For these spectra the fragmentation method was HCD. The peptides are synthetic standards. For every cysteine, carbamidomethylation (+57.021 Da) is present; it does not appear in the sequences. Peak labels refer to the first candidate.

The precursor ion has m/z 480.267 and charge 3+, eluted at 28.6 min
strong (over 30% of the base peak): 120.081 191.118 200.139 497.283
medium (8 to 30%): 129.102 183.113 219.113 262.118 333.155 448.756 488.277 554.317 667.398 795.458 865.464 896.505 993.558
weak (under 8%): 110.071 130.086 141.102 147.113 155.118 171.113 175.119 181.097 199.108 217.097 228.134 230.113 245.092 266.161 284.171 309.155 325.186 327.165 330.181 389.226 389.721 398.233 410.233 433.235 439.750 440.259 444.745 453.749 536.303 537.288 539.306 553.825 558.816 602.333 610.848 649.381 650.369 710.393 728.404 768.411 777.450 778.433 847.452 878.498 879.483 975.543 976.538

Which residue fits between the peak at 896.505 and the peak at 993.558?
With a residue mass of 97.053, proline (P) matches the gap of 97.053.

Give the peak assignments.
147.113 y1 +K; 284.171 y2 +H; 554.317 y4 +NR; 667.398 y5 +L; 795.458 y6 +Q; 398.233 y6++; 896.505 y7 +T; 448.756 y7++; 993.558 y8 +P; 497.283 y8++; 553.825 y9++ +L; 610.848 y10++ +N; 219.113 b2 +AF; 333.155 b3 +N; 129.102 y1-H2O; 130.086 y1-NH3; 266.161 y2-H2O; 536.303 y4-H2O; 537.288 y4-NH3; 650.369 y5-NH3; 778.433 y6-NH3; 389.721 y6-NH3++; 878.498 y7-H2O; 879.483 y7-NH3; 439.750 y7-H2O++; 975.543 y8-H2O; 976.538 y8-NH3; 488.277 y8-H2O++; 602.333 y10-NH3++; 191.118 a2; 171.113 int(PT-CO); 181.097 int(PT-H2O); 199.108 int(PT); 200.139 int(NL-CO); 228.134 int(NL); 230.113 int(TQ); 262.118 int(FN); 309.155 int(PTQ-H2O); 325.186 int(NLP); 327.165 int(PTQ); 710.393 int(PTQLNR); 110.071 Imm-H; 120.081 Imm-F

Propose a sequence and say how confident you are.
AFNLPTQLNRHK
Est. probability: 0.99